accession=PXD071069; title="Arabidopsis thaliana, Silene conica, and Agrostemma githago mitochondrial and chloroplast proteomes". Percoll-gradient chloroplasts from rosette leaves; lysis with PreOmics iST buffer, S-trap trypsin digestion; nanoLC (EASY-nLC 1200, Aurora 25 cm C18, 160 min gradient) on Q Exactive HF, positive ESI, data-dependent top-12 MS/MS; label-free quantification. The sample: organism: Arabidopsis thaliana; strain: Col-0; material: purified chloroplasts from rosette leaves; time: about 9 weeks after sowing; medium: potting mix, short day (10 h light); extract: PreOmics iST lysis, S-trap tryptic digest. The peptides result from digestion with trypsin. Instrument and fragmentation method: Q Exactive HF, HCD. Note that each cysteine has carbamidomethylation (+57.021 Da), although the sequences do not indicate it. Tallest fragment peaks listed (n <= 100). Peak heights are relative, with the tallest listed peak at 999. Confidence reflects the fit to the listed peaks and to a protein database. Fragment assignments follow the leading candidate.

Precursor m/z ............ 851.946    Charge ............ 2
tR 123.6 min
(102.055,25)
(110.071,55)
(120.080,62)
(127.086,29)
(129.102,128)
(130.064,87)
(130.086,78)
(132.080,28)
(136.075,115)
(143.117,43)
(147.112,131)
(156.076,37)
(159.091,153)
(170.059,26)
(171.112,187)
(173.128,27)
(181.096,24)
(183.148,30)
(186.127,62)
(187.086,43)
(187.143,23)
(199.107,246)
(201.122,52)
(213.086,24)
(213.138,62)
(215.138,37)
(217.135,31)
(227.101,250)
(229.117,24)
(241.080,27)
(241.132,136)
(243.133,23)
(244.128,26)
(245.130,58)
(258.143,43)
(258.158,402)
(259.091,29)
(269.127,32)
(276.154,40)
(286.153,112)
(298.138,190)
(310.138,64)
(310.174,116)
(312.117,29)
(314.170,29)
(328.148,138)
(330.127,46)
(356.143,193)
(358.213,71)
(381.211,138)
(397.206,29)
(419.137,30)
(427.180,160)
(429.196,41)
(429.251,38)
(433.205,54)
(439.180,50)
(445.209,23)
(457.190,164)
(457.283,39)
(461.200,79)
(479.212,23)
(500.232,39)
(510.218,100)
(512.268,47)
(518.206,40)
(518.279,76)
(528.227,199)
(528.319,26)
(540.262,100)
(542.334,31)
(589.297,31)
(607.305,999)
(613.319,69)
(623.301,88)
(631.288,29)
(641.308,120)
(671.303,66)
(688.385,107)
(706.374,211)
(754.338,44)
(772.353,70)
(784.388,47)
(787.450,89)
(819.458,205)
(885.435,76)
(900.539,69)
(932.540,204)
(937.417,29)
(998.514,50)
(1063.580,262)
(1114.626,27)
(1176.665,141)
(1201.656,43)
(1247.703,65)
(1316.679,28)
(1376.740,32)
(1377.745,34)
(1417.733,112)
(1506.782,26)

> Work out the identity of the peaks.
y1 at 147.112; y2 at 276.154; y4 at 518.279; y6 at 688.385; y7 at 787.450; y8 at 900.539; y10 at 1114.626; y11 at 1201.656; y12 at 1316.679; y13 at 1417.733; b2 at 286.153; y1-H2O at 129.102; y1-NH3 at 130.086; y2-H2O at 258.143; a2 at 258.158; E immonium at 102.055; W immonium at 159.091

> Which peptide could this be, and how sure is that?
WVTDSDVIVGILEEK, 0.99

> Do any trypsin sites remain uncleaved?
No.

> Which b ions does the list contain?
b2.

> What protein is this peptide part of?
Glutathione S-transferase DHAR1, mitochondrial (DHAR1, Q9FWR4, Arabidopsis thaliana), residues 69 to 83.